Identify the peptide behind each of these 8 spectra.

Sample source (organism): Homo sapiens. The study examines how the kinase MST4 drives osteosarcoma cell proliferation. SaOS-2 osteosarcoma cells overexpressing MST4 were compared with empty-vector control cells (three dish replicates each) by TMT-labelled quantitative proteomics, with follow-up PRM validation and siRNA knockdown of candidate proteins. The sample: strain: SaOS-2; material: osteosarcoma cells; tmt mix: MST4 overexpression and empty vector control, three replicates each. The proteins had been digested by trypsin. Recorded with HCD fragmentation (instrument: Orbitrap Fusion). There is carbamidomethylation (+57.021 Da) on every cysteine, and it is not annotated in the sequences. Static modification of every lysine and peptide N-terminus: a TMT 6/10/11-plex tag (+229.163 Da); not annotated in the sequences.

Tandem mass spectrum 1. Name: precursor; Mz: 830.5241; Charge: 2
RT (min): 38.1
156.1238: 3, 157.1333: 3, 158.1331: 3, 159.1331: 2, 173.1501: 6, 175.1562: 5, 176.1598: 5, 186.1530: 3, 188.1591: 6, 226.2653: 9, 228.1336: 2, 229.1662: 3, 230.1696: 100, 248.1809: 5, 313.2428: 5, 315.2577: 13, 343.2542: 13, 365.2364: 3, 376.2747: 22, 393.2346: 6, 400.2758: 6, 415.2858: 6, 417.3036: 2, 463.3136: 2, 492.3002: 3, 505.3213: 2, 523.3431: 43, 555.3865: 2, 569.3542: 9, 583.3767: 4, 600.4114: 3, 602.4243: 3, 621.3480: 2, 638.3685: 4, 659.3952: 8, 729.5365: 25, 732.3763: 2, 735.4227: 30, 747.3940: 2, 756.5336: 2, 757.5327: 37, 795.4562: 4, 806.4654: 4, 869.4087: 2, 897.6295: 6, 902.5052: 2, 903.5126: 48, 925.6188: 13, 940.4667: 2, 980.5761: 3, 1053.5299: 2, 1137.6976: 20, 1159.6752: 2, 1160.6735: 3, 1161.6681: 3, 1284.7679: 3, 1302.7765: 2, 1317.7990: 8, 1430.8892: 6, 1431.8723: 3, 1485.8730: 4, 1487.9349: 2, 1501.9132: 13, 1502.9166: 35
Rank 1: IGKPAPDFK
How sure: 99%
Next best: -
Modified residues: only the fixed ones
Assigned peaks: 230.17 [tag ion], 315.26 [a1], 343.25 [b1], 376.27 [y1], 400.28 [b2], 415.29 [internal-GK], 463.31 [b5++], 523.34 [y2], 569.35 [b7++], 583.38 [internal-GKPA], 621.35 [y3-NH3], 638.37 [y3], 659.40 [y8++], 729.54 [a3], 735.42 [y4], 757.53 [b3], 806.47 [y5], 897.63 [a5], 903.51 [y6], 925.62 [b5], 1137.70 [b7], 1284.77 [b8], 1317.80 [y8]

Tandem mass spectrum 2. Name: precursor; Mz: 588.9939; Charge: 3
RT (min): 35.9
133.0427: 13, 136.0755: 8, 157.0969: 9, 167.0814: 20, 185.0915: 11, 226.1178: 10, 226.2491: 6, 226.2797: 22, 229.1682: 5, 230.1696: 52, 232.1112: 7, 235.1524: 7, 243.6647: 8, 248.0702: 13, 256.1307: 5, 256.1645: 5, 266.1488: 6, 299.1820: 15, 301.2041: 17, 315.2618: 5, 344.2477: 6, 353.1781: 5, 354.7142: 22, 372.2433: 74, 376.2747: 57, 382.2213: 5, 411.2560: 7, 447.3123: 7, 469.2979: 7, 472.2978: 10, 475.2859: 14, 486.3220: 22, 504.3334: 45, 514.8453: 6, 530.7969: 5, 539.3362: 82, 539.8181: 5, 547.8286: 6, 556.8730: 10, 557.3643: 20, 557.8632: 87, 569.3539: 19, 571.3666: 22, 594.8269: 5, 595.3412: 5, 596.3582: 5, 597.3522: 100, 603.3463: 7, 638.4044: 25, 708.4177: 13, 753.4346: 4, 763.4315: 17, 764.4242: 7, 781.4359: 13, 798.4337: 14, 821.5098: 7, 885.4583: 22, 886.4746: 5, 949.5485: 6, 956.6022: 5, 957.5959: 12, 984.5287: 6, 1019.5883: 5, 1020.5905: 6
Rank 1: AAPQPSVSCVYK
How sure: 99%
Next best: -
Modified residues: only the fixed ones
Assigned peaks: 133.04 [immonium C(cam)], 136.08 [immonium Y], 157.10 [internal-PS-CO], 167.08 [internal-PS-H2O], 185.09 [internal-PS], 226.12 [internal-PQ], 230.17 [tag ion], 248.07 [internal-SC], 301.20 [b1], 344.25 [a2], 372.24 [b2], 376.27 [y1], 469.30 [b3], 539.34 [y2], 569.35 [a4], 597.35 [b4], 638.40 [y3], 763.43 [b6-H2O], 781.44 [b6], 798.43 [y4], 885.46 [y5], 984.53 [y6]

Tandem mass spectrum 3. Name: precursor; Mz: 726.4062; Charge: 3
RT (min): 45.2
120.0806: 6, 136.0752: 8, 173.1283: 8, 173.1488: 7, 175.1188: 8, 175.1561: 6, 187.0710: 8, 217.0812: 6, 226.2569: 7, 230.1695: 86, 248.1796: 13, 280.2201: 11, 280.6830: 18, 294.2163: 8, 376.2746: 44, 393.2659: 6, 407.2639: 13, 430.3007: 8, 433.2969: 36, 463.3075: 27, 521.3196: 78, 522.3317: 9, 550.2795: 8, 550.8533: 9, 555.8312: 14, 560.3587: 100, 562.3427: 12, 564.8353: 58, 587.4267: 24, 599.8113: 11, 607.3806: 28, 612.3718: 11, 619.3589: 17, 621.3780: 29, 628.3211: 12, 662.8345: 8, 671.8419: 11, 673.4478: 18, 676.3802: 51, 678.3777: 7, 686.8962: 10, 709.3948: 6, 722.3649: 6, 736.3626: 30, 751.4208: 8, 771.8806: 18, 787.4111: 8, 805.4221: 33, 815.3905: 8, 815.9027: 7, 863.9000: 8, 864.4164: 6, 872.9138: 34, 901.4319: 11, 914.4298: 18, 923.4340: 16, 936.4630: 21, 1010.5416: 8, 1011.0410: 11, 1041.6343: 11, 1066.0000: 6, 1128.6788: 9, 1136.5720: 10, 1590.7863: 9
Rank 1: KPELDSLMEGGEGK
How sure: 99%
Next best: -
Modified residues: only the fixed ones
Assigned peaks: 187.07 [internal-EG], 230.17 [tag ion], 294.22 [b1++], 376.27 [y1], 407.26 [b3++], 433.30 [y2], 521.32 [b5++], 555.83 [b6-H2O++], 562.34 [y3], 564.84 [b6++], 587.43 [b1], 612.37 [b7-H2O++], 619.36 [y4], 621.38 [b7++], 676.38 [y5], 678.38 [b8-NH3++], 686.90 [b8++], 751.42 [b9++], 787.41 [y6-H2O], 805.42 [y6], 936.46 [y7], 1041.63 [b5], 1136.57 [y9], 1590.79 [y13]

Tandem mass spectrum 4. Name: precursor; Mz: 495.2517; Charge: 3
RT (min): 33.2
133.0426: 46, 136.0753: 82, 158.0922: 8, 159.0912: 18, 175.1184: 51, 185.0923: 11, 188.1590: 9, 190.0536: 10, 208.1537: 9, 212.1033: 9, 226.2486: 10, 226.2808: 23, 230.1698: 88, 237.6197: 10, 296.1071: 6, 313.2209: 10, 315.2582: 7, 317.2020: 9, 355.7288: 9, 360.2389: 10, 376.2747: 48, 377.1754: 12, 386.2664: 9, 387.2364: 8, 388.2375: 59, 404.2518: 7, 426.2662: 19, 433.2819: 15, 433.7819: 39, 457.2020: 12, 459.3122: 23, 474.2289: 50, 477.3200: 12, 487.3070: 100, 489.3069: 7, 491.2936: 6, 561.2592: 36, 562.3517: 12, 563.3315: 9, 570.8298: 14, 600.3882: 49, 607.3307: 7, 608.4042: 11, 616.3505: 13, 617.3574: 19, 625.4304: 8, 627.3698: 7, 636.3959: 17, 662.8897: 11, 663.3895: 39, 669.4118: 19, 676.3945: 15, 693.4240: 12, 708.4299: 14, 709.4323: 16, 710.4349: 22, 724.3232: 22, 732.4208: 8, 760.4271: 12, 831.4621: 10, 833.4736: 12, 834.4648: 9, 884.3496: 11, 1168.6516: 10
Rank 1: SAVLCYSPSDR
How sure: 99%
Next best: -
Modified residues: only the fixed ones
Assigned peaks: 133.04 [immonium C(cam)], 136.08 [immonium Y], 158.09 [y1-NH3], 175.12 [y1], 185.09 [internal-SP], 230.17 [tag ion], 237.62 [y4++], 317.20 [b1], 360.24 [a2], 377.18 [y3], 388.24 [b2], 457.20 [y4-NH3], 459.31 [a3], 474.23 [y4], 487.31 [b3], 561.26 [y5], 600.39 [b4], 724.32 [y6], 732.42 [a5], 760.43 [b5], 884.35 [y7]

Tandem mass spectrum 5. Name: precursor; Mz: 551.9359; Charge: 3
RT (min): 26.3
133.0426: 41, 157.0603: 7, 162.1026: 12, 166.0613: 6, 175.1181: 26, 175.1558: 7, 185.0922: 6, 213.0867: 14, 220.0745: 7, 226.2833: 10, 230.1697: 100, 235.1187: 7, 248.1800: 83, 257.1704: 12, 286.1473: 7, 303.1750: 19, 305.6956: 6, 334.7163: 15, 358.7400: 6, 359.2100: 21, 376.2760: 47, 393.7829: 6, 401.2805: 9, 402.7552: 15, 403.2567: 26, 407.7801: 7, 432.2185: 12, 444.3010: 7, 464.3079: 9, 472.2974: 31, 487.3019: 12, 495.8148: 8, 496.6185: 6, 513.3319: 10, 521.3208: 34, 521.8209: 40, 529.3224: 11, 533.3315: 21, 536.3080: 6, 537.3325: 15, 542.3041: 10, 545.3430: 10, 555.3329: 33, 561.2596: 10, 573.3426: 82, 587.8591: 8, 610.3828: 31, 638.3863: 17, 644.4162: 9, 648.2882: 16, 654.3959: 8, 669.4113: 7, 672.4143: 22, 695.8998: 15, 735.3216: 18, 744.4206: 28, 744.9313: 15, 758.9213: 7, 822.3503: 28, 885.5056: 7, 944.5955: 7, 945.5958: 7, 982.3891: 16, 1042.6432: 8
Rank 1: ELTVCSSSEEQR
How sure: 99%
Next best: -
Modified residues: only the fixed ones
Assigned peaks: 133.04 [immonium C(cam)], 175.12 [y1], 230.17 [tag ion], 286.15 [y2-NH3], 303.18 [y2], 359.21 [b1], 432.22 [y3], 444.30 [a2], 472.30 [b2], 545.34 [a3], 555.33 [b3-H2O], 561.26 [y4], 573.34 [b3], 644.42 [a4], 648.29 [y5], 654.40 [b4-H2O], 672.41 [b4], 735.32 [y6], 822.35 [y7], 982.39 [y8]

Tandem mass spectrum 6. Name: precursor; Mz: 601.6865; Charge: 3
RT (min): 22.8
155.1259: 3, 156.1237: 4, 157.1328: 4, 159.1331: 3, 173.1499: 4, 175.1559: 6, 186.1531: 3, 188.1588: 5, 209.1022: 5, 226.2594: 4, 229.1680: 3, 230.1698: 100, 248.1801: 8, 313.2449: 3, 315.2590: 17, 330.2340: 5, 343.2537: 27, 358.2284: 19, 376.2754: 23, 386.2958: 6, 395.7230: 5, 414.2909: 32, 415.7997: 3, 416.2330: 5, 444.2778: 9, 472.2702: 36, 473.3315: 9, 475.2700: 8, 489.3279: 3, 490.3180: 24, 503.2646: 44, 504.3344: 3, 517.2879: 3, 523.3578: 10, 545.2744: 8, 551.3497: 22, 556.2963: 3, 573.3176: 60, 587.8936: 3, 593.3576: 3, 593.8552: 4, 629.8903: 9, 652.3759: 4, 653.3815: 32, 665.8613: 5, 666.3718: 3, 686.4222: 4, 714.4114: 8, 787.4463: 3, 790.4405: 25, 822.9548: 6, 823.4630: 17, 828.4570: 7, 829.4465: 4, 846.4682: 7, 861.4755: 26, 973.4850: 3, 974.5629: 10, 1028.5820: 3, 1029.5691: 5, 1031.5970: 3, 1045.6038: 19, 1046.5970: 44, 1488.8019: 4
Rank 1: GEEPTTEKPK
How sure: 90%
Next best: -
Modified residues: only the fixed ones
Assigned peaks: 230.17 [tag ion], 376.28 [y1], 415.80 [y3++], 416.23 [b2], 473.33 [y2], 517.29 [a3], 545.27 [b3], 629.89 [y7++], 665.86 [b8++], 973.49 [b7]

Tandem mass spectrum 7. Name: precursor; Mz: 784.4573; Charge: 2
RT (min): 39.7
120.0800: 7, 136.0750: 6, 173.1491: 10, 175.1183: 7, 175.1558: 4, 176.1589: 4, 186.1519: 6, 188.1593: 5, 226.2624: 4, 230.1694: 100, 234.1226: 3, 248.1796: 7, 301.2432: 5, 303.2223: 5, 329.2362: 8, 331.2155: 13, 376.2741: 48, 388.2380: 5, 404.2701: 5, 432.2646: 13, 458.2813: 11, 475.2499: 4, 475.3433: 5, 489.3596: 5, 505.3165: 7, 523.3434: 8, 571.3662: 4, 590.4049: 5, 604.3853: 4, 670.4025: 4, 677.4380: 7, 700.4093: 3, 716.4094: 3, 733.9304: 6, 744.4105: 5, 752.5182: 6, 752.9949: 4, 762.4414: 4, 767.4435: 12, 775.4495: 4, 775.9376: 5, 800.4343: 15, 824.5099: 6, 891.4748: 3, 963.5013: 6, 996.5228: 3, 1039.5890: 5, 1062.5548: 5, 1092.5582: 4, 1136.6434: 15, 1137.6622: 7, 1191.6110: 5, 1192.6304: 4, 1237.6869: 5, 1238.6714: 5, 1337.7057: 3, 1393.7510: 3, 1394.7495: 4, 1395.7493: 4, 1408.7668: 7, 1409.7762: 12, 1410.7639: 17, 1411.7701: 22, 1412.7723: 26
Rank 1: TTPSQFSTLK
How sure: 99%
Next best: -
Modified residues: only the fixed ones
Assigned peaks: 120.08 [immonium F], 230.17 [tag ion], 303.22 [a1], 331.22 [b1], 376.27 [y1], 404.27 [a2], 432.26 [b2], 489.36 [y2], 590.40 [y3], 677.44 [y4], 716.41 [a5], 744.41 [b5], 775.45 [p-H2O++], 775.94 [p-NH3++], 824.51 [y5], 891.47 [b6], 1039.59 [y7], 1136.64 [y8], 1192.63 [b9], 1237.69 [y9]

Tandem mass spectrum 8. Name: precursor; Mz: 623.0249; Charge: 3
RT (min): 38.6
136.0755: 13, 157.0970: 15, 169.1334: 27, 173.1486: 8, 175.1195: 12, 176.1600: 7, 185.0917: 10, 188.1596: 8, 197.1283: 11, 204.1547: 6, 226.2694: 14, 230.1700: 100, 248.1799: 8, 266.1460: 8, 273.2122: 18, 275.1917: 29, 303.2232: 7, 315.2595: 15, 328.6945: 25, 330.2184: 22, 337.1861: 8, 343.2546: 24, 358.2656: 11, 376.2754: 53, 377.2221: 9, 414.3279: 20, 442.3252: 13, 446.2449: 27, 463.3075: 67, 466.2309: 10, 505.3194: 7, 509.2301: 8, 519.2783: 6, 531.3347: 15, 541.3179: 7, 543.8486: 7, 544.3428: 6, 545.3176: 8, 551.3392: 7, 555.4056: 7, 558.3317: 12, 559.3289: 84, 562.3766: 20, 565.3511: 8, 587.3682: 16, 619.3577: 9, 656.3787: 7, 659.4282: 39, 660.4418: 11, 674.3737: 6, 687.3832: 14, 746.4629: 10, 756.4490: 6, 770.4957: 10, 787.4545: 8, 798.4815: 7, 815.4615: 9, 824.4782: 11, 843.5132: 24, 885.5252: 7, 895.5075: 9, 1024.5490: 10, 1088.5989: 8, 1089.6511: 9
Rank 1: ESLPPAAEPSPVSK
How sure: 99%
Next best: -
Modified residues: only the fixed ones
Assigned peaks: 230.17 [tag ion], 330.22 [y4++], 337.19 [internal-PPAA], 358.27 [y1-H2O], 376.28 [y1], 446.24 [b2], 463.31 [y2], 466.23 [internal-PPAAE], 531.33 [a3], 541.32 [b3-H2O], 559.33 [b3], 562.38 [y3], 656.38 [b4], 659.43 [y4], 746.46 [y5], 824.48 [b6], 843.51 [y6], 895.51 [b7], 1024.55 [b8]